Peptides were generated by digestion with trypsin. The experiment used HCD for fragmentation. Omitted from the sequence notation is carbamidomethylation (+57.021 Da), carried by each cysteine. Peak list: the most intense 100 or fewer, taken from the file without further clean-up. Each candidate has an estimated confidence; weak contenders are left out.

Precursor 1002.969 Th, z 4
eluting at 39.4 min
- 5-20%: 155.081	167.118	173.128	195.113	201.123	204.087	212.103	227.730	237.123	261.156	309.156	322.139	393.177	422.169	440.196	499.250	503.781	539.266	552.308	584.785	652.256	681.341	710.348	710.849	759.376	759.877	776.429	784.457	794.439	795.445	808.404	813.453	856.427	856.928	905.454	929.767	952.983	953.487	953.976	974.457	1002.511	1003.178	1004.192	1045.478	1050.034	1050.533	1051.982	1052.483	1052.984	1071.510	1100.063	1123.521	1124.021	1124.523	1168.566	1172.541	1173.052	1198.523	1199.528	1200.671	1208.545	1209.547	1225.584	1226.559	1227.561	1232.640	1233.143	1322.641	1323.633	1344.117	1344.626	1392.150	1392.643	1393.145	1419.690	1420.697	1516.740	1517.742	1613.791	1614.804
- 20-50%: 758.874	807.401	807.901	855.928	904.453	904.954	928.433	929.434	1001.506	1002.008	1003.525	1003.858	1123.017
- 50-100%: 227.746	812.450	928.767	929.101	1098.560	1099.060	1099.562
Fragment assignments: 422.17 y3 +CDK | 652.26 y5 +TE | 1198.52 y11 | 1051.98 y19++ | 1123.02 y21++ +AA | 1172.54 y22++ +V | 1392.15 y26++ | 928.43 y26+++ | 322.14 b3 +TYG | 393.18 b4 +A | 1226.56 b11 | 1045.48 b10-H2O | 1208.55 b11-H2O | 237.12 a2 | 309.16 int. PPN | 440.20 int. PPNM | 539.27 int. PPNMV | 928.77 y26+++ M+1 | 929.10 y26+++ M+2 | 929.43 y26+++ M+3 | 1052.48 y19++ M+1 | 1052.98 y19++ M+2 | 1123.52 y21++ M+1 | 1124.02 y21++ M+2 | 1124.52 y21++ M+3 | 1173.05 y22++ M+1 | 1199.53 y11 M+1 | 1209.55 b11-H2O M+1 | 1227.56 b11 M+1 | 1392.64 y26++ M+1 | 1393.15 y26++ M+2
Proposed peptides:
  TYGAPETELTYPPNMVAAPLAEEEHVSSATSITECDK | 90%
Monoisotopic mass: 4007.8292 Da
Share of listed intensity explained: 29%
Bonds covered: 9 of 36